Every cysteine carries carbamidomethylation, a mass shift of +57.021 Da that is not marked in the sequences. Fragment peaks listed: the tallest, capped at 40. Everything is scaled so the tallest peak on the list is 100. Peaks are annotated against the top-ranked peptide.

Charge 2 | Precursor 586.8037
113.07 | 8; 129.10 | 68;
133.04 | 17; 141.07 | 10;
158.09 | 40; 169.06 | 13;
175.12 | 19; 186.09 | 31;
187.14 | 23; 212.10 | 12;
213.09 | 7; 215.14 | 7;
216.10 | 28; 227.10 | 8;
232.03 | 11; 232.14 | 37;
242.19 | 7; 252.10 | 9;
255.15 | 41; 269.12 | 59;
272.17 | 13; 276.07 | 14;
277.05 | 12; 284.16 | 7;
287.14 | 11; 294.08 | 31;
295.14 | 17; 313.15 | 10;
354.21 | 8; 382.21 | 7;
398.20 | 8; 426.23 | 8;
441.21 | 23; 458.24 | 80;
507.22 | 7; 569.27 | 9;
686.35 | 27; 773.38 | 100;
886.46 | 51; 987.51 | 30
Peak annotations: 773.38 -> y7, 458.24 -> y4, 269.12 -> b3-H2O, 886.46 -> y8, 158.09 -> a2, 232.14 -> y2, 186.09 -> b2, 987.51 -> y9, 686.35 -> y6, 441.21 -> y4-NH3, 187.14 -> int. TL-CO, 175.12 -> y1, 169.06 -> b2-NH3, 287.14 -> b3, 569.27 -> y5-H2O, 227.10 -> int. EP, 382.21 -> b4-H2O, 215.14 -> int. TL
Ranking:
#1 NATLSVEPEGR | 0.99
Chemical formula: C48H81N15O19
Calculated mass: 1171.5833 Da
Mass error: +8.1 ppm
Backbone bonds with an ion: 7 of 10
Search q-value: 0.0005
From protein: Acyl-coenzyme A thioesterase 2, mitochondrial (Acot2, Q9QYR9)
Location: 43-53
Taxon: Mus musculus
Observed mass: 1171.593 Da
Specificity: one end was not made by the enzyme
Residues whose order the peaks leave open: N1-A2, V6-E7, P8-E9

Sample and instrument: Organism(s): Mus musculus. Sample details: strain: C57BL/6J; material: isolated lung alveolar type 2 cells; genotype: wild type (WT/CreERT). Enzymatic digestion was performed using trypsin. Fragmentation by HCD; spectra measured on Q Exactive HF.